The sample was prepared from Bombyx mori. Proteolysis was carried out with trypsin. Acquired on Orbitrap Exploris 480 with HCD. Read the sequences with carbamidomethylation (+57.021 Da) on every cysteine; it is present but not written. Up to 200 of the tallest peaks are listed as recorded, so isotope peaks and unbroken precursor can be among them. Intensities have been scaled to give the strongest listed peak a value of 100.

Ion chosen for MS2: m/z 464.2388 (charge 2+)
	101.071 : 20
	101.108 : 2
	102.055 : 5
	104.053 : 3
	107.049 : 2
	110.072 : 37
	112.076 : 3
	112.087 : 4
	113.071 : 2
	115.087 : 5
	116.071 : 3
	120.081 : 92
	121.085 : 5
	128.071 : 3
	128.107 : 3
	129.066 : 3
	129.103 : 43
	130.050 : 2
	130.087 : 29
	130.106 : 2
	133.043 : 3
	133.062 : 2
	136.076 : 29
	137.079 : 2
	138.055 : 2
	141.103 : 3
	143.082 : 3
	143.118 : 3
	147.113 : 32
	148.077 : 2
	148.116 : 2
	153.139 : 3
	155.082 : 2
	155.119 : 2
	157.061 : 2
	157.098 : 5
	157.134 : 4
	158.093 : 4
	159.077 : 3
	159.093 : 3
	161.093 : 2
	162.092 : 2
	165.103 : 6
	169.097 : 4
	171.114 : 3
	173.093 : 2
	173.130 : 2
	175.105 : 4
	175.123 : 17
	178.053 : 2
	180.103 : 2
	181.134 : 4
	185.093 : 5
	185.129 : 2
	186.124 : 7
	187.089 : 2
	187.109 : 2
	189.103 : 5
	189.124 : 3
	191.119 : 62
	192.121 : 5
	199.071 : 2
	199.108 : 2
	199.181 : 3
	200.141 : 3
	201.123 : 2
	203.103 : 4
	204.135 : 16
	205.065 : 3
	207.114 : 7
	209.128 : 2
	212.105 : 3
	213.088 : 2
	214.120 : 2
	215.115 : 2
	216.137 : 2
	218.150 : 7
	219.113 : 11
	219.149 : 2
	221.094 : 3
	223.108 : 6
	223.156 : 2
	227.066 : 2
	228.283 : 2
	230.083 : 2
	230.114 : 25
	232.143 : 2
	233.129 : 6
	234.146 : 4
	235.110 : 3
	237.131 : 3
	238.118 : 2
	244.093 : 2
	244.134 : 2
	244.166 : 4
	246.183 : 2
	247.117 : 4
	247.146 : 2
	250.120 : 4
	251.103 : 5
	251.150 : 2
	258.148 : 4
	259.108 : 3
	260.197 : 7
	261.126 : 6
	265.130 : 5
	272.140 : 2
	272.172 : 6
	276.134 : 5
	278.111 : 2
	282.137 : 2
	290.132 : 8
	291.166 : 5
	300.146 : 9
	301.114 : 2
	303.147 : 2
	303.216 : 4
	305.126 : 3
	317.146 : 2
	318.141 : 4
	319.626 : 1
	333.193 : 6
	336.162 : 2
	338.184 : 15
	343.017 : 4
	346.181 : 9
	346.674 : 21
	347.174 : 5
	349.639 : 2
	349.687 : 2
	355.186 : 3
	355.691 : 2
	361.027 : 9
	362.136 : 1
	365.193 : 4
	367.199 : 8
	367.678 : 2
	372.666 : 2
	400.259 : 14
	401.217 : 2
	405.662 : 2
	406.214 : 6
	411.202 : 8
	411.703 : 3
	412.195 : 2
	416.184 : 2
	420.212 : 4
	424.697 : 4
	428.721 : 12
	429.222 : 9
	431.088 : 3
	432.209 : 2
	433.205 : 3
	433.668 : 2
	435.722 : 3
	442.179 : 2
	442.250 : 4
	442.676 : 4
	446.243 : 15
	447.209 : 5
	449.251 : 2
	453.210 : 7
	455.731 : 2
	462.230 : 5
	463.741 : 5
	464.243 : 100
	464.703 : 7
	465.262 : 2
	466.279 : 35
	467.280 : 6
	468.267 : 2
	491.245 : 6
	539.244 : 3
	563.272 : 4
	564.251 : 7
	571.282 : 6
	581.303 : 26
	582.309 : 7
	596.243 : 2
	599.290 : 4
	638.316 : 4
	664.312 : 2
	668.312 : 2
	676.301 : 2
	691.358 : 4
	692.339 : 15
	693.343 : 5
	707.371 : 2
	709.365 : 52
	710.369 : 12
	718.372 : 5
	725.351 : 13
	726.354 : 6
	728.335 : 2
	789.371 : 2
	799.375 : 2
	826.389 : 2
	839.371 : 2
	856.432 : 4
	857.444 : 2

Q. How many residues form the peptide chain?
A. Length: 7 residues.

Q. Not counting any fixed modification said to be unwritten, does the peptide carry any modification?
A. No modifications to list.

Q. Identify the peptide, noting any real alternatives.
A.
#1 AFQDYRK: 99%

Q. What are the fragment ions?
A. y1 = 147.113; y2 = 303.216; y3 = 466.279; y4 = 581.303; y5 = 709.365; y5^2 = 355.186; y6 = 856.432; y6^2 = 428.721; b2 = 219.113; y1-H2O = 129.103; y1-NH3 = 130.087; y3-NH3 = 449.251; y5-H2O = 691.358; y5-NH3 = 692.339; y5-H2O^2 = 346.181; y5-NH3^2 = 346.674; y6-NH3^2 = 420.212; a2 = 191.119; precursor^2 = 464.243; QD internal = 244.093; FQ internal = 276.134; imm. Q = 101.071; imm. K = 101.108; imm. R-NH3 = 112.087; imm. F = 120.081; imm. Y = 136.076; imm. F isotope = 121.085; y1-H2O isotope = 130.106; imm. Y isotope = 137.079; y1 isotope = 148.116; a2 isotope = 192.121; y5-NH3^2 isotope = 347.174; y6^2 isotope = 429.222; y3 isotope = 467.280; y4 isotope = 582.309; y5-NH3 isotope = 693.343; y5 isotope = 710.369